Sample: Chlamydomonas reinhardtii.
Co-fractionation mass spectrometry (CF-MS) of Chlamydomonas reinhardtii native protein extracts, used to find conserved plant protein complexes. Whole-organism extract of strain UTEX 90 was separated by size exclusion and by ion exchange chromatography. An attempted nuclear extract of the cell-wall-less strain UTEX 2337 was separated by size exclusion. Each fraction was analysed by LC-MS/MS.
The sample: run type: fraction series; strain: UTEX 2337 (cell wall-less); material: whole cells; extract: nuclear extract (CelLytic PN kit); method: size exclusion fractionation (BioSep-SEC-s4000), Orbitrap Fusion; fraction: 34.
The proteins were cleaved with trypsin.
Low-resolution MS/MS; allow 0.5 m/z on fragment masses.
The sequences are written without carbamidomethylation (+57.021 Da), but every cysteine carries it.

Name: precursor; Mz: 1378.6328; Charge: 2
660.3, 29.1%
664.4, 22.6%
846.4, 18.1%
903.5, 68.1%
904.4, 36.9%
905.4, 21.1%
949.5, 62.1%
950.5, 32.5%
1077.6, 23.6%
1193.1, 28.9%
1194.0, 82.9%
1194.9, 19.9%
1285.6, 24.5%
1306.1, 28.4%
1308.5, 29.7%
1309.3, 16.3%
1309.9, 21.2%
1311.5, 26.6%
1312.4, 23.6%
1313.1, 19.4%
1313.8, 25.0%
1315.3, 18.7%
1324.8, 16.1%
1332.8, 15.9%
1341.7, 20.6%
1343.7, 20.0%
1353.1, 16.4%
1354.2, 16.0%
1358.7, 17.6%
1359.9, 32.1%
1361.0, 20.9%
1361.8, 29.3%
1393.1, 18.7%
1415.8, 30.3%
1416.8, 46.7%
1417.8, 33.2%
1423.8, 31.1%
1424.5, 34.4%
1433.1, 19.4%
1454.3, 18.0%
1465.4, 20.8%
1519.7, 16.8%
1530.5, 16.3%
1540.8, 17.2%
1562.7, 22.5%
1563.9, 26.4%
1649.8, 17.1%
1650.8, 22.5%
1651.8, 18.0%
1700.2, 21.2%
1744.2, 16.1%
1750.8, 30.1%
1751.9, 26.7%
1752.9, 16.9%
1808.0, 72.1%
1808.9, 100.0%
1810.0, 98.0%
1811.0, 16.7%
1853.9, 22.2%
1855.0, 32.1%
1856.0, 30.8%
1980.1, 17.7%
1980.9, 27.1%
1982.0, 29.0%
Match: KWSFDLGDGTSFGPNMIGWGNWQR
P(correct): 99%
Alternative assignments: none
Chemical formula: C126H174N34O35S; Calculated mass: 2755.2602 Da; Error: -3.3 ppm; Share of listed intensity explained: 36%; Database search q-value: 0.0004; Protein match: GH16 domain-containing protein (CHLRE_02g115950v5, A0A2K3E3A1); Precursor neutral mass: 2755.251 Da
Annotation:
* 660.3 = y5
* 664.4 = b5
* 846.4 = y6
* 903.5 = y7
* 904.4 = y7 13C
* 949.5 = b8
* 950.5 = b8 13C
* 1077.6 = b20(2+)
* 1341.7 = b12
* 1358.7 = y11
* 1415.8 = y12
* 1562.7 = y13
* 1649.8 = y14
* 1750.8 = y15
* 1751.9 = y15 13C
* 1808.0 = y16
* 1808.9 = y16 13C
* 1853.9 = b17
* 1980.1 = y18